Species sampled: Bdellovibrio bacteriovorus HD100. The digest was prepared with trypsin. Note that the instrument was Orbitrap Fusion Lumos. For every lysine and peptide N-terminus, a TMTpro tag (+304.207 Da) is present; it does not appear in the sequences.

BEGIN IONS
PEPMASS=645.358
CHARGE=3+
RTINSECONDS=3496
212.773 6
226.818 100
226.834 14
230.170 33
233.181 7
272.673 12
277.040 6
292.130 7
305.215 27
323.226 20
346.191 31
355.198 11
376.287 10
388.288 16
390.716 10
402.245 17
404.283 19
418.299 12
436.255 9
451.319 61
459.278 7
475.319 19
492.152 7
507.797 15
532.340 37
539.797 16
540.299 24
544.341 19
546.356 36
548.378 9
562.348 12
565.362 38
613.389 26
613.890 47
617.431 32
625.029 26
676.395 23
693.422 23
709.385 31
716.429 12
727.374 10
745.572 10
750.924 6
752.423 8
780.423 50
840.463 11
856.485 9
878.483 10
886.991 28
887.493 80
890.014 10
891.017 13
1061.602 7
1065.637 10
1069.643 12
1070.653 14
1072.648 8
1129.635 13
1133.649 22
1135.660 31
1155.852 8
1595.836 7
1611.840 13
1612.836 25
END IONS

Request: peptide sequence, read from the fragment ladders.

Given a precursor m/z of 645.358 and a charge of 3+, the neutral mass equals 1933.052 Da.

y series, C-terminal residue first, counted from water plus a proton (19.018):
y1 451.319: +432.301 = K(+304.21)
y2 565.362: +114.043 = N
y3 693.422: +128.060 = Q
y4 856.485: +163.063 = Y
Delta (MH+ - last y): 1077.57 = a gap, not read here

The b ions, taken from the N-terminus, build up from a proton (1.007):
b1 404.283: +403.276 = V with the terminal +304.21
b2 475.319: +71.036 = A
b3 562.348: +87.029 = S
b4 709.385: +147.037 = M(+15.99)
b5 780.423: +71.038 = A

Across the two ladders, b 780.423 to the complement of y 856.485: 298.16 = a gap, not read here

Together the steps give VASM[Oxidation]A<298.16>YQNK, with each open stretch written as its mass.

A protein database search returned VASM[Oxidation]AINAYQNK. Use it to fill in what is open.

INA weighs 298.164, for the gap of 298.16.
The peptide's calculated mass is 1933.059 Da.

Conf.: 99%
Fragment annotation:
- 451.32: y1
- 565.36: y2
- 693.42: y3
- 856.49: y4
- 404.28: b1
- 475.32: b2
- 562.35: b3
- 709.39: b4
- 780.42: b5
- 676.40: y3-NH3
- 544.34: b3-H2O
- 716.43: b5-CH4SO
- 376.29: a1
- 305.22: tag ion